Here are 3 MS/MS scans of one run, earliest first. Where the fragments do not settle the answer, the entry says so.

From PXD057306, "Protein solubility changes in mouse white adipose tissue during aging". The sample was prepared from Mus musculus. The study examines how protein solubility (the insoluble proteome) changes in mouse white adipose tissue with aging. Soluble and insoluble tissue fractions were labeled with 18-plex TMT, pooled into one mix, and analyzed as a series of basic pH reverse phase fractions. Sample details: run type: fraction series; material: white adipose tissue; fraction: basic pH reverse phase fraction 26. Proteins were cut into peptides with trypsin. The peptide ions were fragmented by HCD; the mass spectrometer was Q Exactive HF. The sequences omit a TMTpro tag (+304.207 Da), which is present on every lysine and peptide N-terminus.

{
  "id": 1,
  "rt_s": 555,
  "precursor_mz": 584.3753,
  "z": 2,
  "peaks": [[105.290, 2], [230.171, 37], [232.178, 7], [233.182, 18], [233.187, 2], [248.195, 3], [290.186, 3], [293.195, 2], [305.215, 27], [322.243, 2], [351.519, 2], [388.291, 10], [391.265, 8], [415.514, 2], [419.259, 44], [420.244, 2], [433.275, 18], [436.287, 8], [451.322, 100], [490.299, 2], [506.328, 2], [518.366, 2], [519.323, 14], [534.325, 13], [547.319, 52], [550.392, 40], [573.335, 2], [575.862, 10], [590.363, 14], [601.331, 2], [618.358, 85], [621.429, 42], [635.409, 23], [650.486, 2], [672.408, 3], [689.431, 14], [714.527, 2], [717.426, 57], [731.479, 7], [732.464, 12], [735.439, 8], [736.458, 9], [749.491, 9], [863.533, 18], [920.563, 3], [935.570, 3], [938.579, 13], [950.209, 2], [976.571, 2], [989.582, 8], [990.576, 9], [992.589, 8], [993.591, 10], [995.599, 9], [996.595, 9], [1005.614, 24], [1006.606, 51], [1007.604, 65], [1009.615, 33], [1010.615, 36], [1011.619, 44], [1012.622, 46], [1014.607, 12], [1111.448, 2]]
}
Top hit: AGGGAVK
Conf.: 40%
Competing matches: none
Explained peaks: 451.322 (y1), 550.392 (y2), 621.429 (y3), 433.275 (b2), 490.299 (b3), 547.319 (b4), 618.358 (b5), 717.426 (b6), 519.323 (a4), 590.363 (a5), 689.431 (a6), 575.862 (precursor-NH3 2+), 305.215 (intact tag)

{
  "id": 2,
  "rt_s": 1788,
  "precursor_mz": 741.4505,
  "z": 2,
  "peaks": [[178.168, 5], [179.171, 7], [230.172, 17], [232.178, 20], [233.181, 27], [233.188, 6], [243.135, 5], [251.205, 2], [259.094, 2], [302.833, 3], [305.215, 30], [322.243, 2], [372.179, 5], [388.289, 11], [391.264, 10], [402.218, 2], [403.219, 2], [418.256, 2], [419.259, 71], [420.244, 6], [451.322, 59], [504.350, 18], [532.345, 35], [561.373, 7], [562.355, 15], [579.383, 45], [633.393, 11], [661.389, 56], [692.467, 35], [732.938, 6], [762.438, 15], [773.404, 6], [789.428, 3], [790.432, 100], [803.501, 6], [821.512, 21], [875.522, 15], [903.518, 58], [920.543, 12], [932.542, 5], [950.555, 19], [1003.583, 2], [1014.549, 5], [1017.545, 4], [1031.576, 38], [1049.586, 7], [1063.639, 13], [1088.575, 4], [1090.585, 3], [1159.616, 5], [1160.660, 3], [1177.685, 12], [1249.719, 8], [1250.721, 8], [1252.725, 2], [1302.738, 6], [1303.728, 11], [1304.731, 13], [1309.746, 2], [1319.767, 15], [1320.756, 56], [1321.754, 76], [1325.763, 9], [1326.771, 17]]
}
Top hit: NLEELQK
Conf.: 90%
Competing matches: none
Explained peaks: 451.322 (y1), 579.383 (y2), 692.467 (y3), 821.512 (y4), 950.555 (y5), 1063.639 (y6), 419.259 (b1), 532.345 (b2), 661.389 (b3), 790.432 (b4), 903.518 (b5), 1031.576 (b6), 561.373 (y2-H2O), 562.355 (y2-NH3), 803.501 (y4-H2O), 932.542 (y5-H2O), 773.404 (b4-NH3), 1014.549 (b6-NH3), 391.264 (a1), 504.350 (a2), 633.393 (a3), 762.438 (a4), 875.522 (a5), 1003.583 (a6), 732.938 (precursor-NH3 2+), 243.135 (int. LE), 259.094 (int. EE), 372.179 (int. LEE), 305.215 (intact tag)

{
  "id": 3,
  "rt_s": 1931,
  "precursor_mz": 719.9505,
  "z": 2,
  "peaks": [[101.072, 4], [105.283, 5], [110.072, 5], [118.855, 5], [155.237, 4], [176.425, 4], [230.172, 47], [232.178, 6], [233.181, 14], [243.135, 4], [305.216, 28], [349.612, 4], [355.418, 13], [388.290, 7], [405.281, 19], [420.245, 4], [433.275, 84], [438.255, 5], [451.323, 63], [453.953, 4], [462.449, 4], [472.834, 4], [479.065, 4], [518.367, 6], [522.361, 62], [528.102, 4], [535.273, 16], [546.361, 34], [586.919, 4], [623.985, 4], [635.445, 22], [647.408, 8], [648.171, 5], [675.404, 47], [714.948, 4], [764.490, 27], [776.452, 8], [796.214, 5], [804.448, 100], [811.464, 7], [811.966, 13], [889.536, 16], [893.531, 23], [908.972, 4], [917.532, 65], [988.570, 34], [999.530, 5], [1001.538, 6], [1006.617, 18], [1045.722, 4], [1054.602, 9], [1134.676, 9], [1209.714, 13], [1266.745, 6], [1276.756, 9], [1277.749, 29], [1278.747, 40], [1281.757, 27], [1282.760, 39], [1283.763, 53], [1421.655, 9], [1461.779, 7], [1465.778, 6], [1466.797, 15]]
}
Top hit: QLEELAK
Conf.: 90%
Competing matches: none
Explained peaks: 451.323 (y1), 522.361 (y2), 635.445 (y3), 764.490 (y4), 893.531 (y5), 1006.617 (y6), 433.275 (b1), 546.361 (b2), 675.404 (b3), 804.448 (b4), 917.532 (b5), 988.570 (b6), 405.281 (a1), 518.367 (a2), 647.408 (a3), 776.452 (a4), 889.536 (a5), 243.135 (int. LE), 101.072 (imm(Q)), 305.216 (intact tag)